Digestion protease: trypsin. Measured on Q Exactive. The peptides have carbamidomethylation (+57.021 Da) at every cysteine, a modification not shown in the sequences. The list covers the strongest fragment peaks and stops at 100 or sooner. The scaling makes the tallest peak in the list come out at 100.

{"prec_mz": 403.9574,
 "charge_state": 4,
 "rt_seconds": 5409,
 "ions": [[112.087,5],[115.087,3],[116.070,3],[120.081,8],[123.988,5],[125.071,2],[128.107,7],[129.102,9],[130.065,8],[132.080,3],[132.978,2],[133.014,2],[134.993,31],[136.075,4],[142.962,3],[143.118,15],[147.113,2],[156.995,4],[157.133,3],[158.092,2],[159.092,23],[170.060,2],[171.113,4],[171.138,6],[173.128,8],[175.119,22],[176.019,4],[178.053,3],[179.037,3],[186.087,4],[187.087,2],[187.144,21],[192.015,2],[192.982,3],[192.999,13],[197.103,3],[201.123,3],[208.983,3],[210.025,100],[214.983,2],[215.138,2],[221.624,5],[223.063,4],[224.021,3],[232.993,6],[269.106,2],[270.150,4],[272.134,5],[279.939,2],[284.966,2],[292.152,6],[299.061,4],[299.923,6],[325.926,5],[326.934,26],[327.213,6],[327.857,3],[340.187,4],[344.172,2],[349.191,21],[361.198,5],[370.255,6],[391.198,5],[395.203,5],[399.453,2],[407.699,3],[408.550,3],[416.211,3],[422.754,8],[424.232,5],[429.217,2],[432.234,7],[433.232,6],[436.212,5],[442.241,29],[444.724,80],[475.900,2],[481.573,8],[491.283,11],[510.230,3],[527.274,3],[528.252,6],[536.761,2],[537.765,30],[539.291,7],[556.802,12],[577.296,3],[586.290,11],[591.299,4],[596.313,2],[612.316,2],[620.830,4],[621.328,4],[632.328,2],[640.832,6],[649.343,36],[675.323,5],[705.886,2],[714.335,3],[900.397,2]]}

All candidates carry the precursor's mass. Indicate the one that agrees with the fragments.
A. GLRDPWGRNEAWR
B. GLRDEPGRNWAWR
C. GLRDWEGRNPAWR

GLRDPWGRNEAWR (A). In terms of matched b and y ions, the counts are 17 for A, 12 for B and 12 for C.

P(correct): 99%
Peak identities: imm(R-NH3) (112.087), a2 (143.118), y1-NH3 (158.092), imm(W) (159.092), b2 (171.113), y1 (175.119), b4(2+) (221.624), b5(2+) (270.150), y4-H2O(2+) (272.134), b3 (327.213), y2-NH3 (344.172), y2 (361.198), y9(3+) (391.198), precursor-H2O(4+) (399.453), y6-NH3(2+) (407.699), y6(2+) (416.211), b4-H2O (424.232), y3 (432.234), y7-NH3(2+) (436.212), b4 (442.241), y7(2+) (444.724), y11(3+) (481.573), y8(2+) (537.765), b5 (539.291), y9(2+) (586.290), b10(2+) (591.299), y5 (675.323)